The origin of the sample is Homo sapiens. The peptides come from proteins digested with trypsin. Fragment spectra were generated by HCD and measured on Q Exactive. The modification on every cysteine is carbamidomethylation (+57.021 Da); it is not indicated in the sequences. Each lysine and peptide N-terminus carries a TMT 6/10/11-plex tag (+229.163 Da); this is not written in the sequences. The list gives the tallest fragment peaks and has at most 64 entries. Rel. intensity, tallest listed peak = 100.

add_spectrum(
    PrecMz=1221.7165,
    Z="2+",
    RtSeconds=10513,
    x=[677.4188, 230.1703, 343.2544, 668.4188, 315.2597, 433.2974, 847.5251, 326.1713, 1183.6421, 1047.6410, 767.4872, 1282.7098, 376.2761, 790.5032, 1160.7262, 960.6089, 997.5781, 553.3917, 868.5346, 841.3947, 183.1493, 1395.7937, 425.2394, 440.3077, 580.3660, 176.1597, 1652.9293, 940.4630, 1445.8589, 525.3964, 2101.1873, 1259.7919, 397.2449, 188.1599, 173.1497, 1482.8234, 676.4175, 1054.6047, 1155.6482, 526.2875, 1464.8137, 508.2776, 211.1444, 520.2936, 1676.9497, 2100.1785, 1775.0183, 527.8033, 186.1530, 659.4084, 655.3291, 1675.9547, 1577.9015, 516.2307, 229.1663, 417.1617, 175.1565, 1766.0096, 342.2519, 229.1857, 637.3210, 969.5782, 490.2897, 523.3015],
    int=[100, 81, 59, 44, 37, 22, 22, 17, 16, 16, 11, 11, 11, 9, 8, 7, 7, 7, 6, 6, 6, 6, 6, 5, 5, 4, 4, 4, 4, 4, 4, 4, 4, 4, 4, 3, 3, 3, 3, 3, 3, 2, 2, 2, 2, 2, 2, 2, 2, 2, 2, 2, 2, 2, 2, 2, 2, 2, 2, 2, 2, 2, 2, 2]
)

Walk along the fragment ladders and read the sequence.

Given a precursor m/z of 1221.7165 and a charge of 2+, the neutral mass equals 2441.418 Da.

y ions, from the C-terminus, starting at water plus a proton (19.018):
y1 376.2761: +357.2583 = K(+229.16)
y2 433.2974: +57.0213 = G
y3 580.3660: +147.0686 = F
y4 677.4188: +97.0528 = P
y5 790.5032: +113.0844 = L/I
y6 847.5251: +57.0219 = G
y7 960.6089: +113.0838 = L/I
y8 1047.6410: +87.0321 = S
y9 1160.7262: +113.0852 = L/I
y10 1259.7919: +99.0657 = V
y? 1445.8589: +186.0670 = a gap that could be W, or A + D, or E + G
y? 1675.9547: +230.0958 = a gap that could be E + T, or M + V
y? 1775.0183: +99.0636 = V
y? 2100.1785: +325.1602 = an unresolved gap
What remains between the final y ion and the whole peptide (MH+)? 342.25 = L/I with the terminal +229.16

From the N-terminus, the b series, with one proton (1.007) as its origin:
b1 343.2544: +342.2471 = L/I with the terminal +229.16
b2 440.3077: +97.0533 = P
b3 553.3917: +113.0840 = L/I
b4 668.4188: +115.0271 = D
b5 767.4872: +99.0684 = V
b6 868.5346: +101.0474 = T
b7 997.5781: +129.0435 = E
b8 1054.6047: +57.0266 = G
b9 1183.6421: +129.0374 = E
b10 1282.7098: +99.0677 = V
b11 1395.7937: +113.0839 = L/I
b12 1482.8234: +87.0297 = S
b14 1652.9293: +170.1059 = a gap that could be A + V, or G + L/I
b15 1766.0096: +113.0803 = L/I

The peptide assignment is LPIDVTEGEVISLGLPFGK, for which the calculated mass is 2441.419 Da. Note that the steps do not separate L from I.

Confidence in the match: high
Marked peaks: 677.4188 y4, 230.1703 tag ion, 343.2544 b1, 668.4188 b4, 315.2597 a1, 433.2974 y2, 847.5251 y6, 326.1713 PID internal, 1183.6421 b9, 1047.6410 y8, 767.4872 b5, 1282.7098 b10, 376.2761 y1, 790.5032 y5, 1160.7262 y9, 960.6089 y7, 997.5781 b7, 553.3917 b3, 868.5346 b6, 183.1493 PI-CO internal, 1395.7937 b11, 425.2394 PIDV internal, 440.3077 b2, 580.3660 y3, 1652.9293 b14, 1445.8589 y12, 525.3964 a3, 2101.1873 y18 isotope, 1259.7919 y10, 1482.8234 b12, 1054.6047 b8, 1155.6482 a9, 526.2875 PIDVT internal, 1464.8137 b12-H2O, 211.1444 PI internal, 1676.9497 y14 isotope, 2100.1785 y18, 1775.0183 y15, 659.4084 y4-H2O, 655.3291 PIDVTE internal, 1675.9547 y14, 1577.9015 b13-H2O, 417.1617 TEGE internal, 1766.0096 b15, 969.5782 a7